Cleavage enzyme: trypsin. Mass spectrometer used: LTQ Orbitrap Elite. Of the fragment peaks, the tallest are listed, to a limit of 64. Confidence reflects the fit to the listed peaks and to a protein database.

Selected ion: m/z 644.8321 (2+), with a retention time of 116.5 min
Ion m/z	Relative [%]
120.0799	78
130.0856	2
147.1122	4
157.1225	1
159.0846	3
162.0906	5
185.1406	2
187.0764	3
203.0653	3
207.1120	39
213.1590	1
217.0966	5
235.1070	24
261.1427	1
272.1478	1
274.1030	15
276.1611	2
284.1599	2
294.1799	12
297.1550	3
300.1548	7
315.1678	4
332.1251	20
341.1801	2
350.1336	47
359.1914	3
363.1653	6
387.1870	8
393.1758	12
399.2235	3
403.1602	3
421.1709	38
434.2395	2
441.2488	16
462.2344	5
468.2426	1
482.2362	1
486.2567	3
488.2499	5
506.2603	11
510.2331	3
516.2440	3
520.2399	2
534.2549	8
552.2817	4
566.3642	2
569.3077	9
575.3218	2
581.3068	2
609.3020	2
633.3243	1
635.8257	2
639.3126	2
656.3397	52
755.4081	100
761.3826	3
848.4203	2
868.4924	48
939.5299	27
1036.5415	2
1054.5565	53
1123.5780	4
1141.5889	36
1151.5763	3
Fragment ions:
y1	147.1122
y2	294.1799
y3	441.2488
y4	569.3077
y5	656.3397
y6	755.4081
y7	868.4924
y8	939.5299
y9	1054.5565
y10	1141.5889
b2	235.1070
b3	350.1336
b4	421.1709
b5	534.2549
b6	633.3243
b8	848.4203
y1-NH3	130.0856
y4-NH3	552.2817
y5-NH3	639.3126
y9-H2O	1036.5415
y10-H2O	1123.5780
b2-H2O	217.0966
b3-H2O	332.1251
b4-H2O	403.1602
b5-H2O	516.2440
a2	207.1120
a4	393.1758
a5	506.2603
parent-H2O^2	635.8257
SD internal	203.0653
IV internal	213.1590
SDA internal	274.1030
VSQ-H2O internal	297.1550
DAI internal	300.1548
VSQ internal	315.1678
SQF internal	363.1653
SDAI internal	387.1870
DAIV internal	399.2235
VSQF internal	462.2344
SQFF internal	510.2331
immonium F	120.0799
Proposed sequence: FSDAIVSQFFK (confidence 0.99)
Calculated mass: 1287.6499 Da
Precursor error: -0.2 ppm
Share of listed intensity explained: 93%
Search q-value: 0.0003
Protein: Ubiquitin-like domain-containing protein (POCTA_138.1.T0160381, A0A8S1STG4)
Stretches of unproven order: none